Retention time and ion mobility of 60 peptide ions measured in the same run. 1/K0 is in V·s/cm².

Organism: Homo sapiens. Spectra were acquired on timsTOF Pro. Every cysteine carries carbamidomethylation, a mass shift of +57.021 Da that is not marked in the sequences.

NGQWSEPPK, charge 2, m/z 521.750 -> 1/K0 0.822, RT 24.1 min
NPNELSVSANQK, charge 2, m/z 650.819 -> 1/K0 0.935, RT 26.8 min
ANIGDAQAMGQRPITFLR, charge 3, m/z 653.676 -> 1/K0 0.877, RT 59.2 min
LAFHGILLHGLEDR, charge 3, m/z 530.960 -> 1/K0 0.843, RT 60.7 min
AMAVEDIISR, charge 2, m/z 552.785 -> 1/K0 0.880, RT 54.8 min
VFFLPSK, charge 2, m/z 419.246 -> 1/K0 0.778, RT 57.3 min
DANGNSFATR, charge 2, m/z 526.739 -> 1/K0 0.835, RT 19.9 min
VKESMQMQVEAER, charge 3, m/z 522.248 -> 1/K0 0.790, RT 30.2 min
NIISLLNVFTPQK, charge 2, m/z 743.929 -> 1/K0 1.005, RT 98.4 min
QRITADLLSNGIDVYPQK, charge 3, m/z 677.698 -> 1/K0 0.949, RT 60.4 min
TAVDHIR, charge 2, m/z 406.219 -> 1/K0 0.775, RT 10.6 min
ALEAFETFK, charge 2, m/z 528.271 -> 1/K0 0.862, RT 55.7 min
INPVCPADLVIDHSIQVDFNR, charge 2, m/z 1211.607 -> 1/K0 1.283, RT 82.3 min
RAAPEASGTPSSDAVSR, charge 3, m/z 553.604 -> 1/K0 0.776, RT 21.6 min
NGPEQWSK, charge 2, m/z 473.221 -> 1/K0 0.792, RT 19.3 min
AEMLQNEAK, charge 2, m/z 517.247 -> 1/K0 0.847, RT 21.4 min
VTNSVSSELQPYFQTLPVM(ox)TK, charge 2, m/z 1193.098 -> 1/K0 1.272, RT 79.2 min
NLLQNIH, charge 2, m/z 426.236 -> 1/K0 0.792, RT 41.1 min
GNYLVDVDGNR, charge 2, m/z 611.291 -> 1/K0 0.912, RT 43.2 min
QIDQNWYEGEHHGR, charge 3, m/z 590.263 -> 1/K0 0.823, RT 28.3 min
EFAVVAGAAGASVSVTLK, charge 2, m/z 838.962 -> 1/K0 1.086, RT 72.2 min
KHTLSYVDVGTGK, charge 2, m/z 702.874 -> 1/K0 0.985, RT 26.9 min
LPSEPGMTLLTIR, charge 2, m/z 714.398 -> 1/K0 0.997, RT 74.6 min
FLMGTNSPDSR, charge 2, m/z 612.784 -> 1/K0 0.915, RT 38.8 min
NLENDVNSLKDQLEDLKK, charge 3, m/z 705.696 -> 1/K0 0.938, RT 68.7 min
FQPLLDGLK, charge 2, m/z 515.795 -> 1/K0 0.849, RT 62.8 min
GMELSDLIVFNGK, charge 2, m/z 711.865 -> 1/K0 0.975, RT 84.0 min
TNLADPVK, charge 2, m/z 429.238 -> 1/K0 0.775, RT 27.9 min
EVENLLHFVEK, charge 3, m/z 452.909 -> 1/K0 0.778, RT 56.6 min
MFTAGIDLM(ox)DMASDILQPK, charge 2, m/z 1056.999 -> 1/K0 1.250, RT 102.0 min
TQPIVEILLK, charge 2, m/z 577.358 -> 1/K0 0.900, RT 85.2 min
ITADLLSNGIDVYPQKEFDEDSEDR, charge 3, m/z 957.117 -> 1/K0 1.032, RT 75.5 min
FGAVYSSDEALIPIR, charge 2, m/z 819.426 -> 1/K0 1.061, RT 74.3 min
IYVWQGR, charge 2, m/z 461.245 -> 1/K0 0.791, RT 41.8 min
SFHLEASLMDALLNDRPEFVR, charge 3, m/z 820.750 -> 1/K0 1.039, RT 93.2 min
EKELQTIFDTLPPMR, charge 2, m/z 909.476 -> 1/K0 1.106, RT 76.9 min
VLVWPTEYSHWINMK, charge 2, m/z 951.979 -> 1/K0 1.207, RT 80.9 min
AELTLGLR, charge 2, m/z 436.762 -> 1/K0 0.803, RT 49.4 min
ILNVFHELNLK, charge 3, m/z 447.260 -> 1/K0 0.808, RT 68.3 min
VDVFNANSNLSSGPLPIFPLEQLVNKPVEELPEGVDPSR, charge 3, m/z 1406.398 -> 1/K0 1.219, RT 105.7 min
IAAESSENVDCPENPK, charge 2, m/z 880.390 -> 1/K0 1.017, RT 30.0 min
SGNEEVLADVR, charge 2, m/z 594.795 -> 1/K0 0.903, RT 38.1 min
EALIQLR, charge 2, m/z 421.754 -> 1/K0 0.803, RT 45.6 min
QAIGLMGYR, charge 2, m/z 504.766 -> 1/K0 0.852, RT 47.4 min
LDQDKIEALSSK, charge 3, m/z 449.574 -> 1/K0 0.768, RT 34.8 min
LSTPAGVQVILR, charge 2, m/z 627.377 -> 1/K0 0.931, RT 62.6 min
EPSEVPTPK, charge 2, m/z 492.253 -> 1/K0 0.834, RT 25.9 min
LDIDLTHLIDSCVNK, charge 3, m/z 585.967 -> 1/K0 0.827, RT 81.9 min
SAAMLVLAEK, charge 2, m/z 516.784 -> 1/K0 0.834, RT 49.8 min
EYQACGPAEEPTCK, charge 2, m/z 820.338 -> 1/K0 1.040, RT 27.7 min
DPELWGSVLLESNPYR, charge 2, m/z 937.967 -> 1/K0 1.149, RT 91.5 min
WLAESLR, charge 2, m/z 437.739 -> 1/K0 0.815, RT 43.5 min
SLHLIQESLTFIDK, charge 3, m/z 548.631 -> 1/K0 0.809, RT 75.5 min
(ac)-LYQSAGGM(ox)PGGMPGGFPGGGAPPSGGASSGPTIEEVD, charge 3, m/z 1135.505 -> 1/K0 1.072, RT 64.9 min
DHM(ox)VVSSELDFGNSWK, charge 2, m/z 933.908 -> 1/K0 1.116, RT 60.4 min
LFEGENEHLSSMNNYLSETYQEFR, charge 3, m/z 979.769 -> 1/K0 0.999, RT 79.6 min
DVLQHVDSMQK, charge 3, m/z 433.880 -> 1/K0 0.778, RT 36.1 min
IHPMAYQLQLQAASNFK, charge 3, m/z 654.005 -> 1/K0 0.881, RT 61.4 min
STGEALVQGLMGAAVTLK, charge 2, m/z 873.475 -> 1/K0 1.101, RT 90.6 min
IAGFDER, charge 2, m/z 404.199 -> 1/K0 0.773, RT 30.8 min